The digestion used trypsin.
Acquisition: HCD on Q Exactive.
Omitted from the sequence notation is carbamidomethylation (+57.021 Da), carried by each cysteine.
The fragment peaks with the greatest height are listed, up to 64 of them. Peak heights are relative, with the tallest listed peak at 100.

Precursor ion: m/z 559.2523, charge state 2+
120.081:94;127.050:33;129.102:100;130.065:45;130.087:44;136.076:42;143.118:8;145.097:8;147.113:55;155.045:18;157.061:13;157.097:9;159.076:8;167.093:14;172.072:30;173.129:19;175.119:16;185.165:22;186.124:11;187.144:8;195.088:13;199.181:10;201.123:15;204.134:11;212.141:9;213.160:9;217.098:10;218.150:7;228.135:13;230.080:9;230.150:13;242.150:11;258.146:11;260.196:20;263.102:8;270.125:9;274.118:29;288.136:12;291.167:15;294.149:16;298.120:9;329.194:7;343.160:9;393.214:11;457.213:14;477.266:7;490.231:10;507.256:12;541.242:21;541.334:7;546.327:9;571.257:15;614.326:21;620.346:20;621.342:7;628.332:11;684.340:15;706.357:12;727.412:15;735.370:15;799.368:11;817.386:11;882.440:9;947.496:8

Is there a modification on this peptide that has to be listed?
Yes. On the peptide: oxidation on M8.

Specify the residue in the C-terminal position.
K, that is, lysine.

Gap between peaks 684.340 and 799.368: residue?
It works out to 115.028, which fits aspartate (D) (residue mass 115.027).

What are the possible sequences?
GNFDLNYM[+15.9949]K
Posterior probability: 99%

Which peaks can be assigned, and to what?
129.102 -> y1-H2O, 120.081 -> Imm-F, 147.113 -> y1, 130.087 -> y1-NH3, 136.076 -> Imm-Y, 172.072 -> b2, 620.346 -> y5-CH4SO, 155.045 -> b2-NH3, 294.149 -> y2, 735.370 -> y6-CH4SO, 571.257 -> y4, 684.340 -> y5, 457.213 -> y3, 230.150 -> y2-CH4SO, 507.256 -> y4-CH4SO, 799.368 -> y6, 393.214 -> y3-CH4SO, 490.231 -> int. NFDL, 882.440 -> y7-CH4SO, 343.160 -> int. DLN

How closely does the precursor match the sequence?
m/z (calc) = 559.2528; error = -0.8 ppm.